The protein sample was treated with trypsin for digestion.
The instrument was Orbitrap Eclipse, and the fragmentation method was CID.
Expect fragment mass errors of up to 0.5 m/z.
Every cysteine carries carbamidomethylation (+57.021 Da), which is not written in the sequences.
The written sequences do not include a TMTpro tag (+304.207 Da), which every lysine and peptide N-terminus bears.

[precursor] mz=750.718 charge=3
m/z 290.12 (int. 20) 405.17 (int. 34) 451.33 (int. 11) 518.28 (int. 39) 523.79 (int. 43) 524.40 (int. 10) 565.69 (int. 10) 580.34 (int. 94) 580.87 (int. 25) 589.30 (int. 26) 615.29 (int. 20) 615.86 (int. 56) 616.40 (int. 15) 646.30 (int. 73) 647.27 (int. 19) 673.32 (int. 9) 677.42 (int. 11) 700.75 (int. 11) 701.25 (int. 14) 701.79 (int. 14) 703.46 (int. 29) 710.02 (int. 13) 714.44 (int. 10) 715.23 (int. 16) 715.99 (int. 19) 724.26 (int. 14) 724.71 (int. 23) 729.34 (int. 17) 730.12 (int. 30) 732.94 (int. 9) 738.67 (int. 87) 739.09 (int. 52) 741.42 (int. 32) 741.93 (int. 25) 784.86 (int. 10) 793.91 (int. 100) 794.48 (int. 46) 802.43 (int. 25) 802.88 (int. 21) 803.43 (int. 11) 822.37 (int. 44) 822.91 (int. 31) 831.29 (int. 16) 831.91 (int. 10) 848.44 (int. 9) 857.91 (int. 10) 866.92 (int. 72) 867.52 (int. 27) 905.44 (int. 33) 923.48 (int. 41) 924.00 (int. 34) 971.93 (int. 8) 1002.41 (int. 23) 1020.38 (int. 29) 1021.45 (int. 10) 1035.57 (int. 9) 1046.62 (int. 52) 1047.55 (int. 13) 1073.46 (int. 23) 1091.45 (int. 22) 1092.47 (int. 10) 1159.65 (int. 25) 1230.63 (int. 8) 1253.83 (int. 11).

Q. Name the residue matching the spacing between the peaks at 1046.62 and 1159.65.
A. The residue mass of leucine or isoleucine (L/I) is 113.08, which matches the gap of 113.03.

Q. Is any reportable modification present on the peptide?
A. None.

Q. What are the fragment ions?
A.
290.12	y2
405.17	y3
518.28	y4
589.30	y5
615.86	b9^2
646.30	y6
647.27	y6+i
673.32	b10^2
701.79	b11^2
703.46	b4
715.99	y14-H2O^2
724.71	y14^2
729.34	y7-H2O
793.91	b13-H2O^2
802.43	b5
802.88	b13^2
822.37	b14-H2O^2
831.91	b14^2
848.44	y8
857.91	b15-H2O^2
866.92	b15^2
905.44	y9
923.48	b16^2
1002.41	y10-H2O
1020.38	y10
1021.45	y10+i
1046.62	b7
1047.55	b7+i
1073.46	y11-H2O
1091.45	y11
1092.47	y11+i
1159.65	b8
1230.63	b9

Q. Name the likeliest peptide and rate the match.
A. ELGVVDEIADGTTGALDDR
Conf.: almost certain, 99%

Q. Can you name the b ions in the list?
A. b4, b5, b7, b8, b9, b10, b11, b13, b14, b15 and b16.